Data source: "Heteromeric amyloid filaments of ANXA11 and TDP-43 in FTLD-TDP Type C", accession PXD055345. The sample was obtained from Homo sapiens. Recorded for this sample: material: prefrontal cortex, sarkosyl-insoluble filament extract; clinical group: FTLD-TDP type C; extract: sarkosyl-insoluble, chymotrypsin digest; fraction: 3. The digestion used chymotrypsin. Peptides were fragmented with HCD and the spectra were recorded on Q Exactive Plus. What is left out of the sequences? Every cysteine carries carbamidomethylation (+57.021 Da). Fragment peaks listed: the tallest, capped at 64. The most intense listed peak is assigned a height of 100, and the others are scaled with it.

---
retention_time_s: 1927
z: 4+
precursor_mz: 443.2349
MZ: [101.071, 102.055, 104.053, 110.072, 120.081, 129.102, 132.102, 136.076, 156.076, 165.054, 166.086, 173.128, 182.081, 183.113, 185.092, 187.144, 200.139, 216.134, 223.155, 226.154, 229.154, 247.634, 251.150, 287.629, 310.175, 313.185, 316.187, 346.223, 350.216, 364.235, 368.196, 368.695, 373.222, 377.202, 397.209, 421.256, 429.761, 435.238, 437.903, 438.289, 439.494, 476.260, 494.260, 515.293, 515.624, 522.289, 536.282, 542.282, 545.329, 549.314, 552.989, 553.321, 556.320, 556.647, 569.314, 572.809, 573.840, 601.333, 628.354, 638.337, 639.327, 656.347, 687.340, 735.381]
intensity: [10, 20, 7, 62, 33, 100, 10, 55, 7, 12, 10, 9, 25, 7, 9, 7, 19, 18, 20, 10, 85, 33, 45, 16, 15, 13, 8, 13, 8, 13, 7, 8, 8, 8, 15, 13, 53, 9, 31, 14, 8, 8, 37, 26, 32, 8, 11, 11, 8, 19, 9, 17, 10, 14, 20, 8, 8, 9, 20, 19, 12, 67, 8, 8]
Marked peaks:
182.081 y1
310.175 y2
397.209 y3
494.260 y4
247.634 y4++
251.150 b2
364.235 b3
421.256 b4
549.314 b5
735.381 b7
368.196 b7++
346.223 b3-H2O
522.289 b10-H2O++
572.809 b11-H2O++
223.155 a2
313.185 internal-PSK
101.071 imm Q
102.055 imm E
110.072 imm H
136.076 imm Y
Likeliest peptide: HLLGQEGPKTTNPSKY, 0.99
Molecular formula: C78H124N22O25
Calculated mass: 1768.9108 Da
Matched intensity: 35%
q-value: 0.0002
From protein: Coatomer subunit gamma-1 (COPG1, Q9Y678)
Location: 457-472
Taxon: Homo sapiens
Precursor neutral mass: 1768.910 Da
Residues the ladder does not order: H1-L2, E6-G7, P8-N12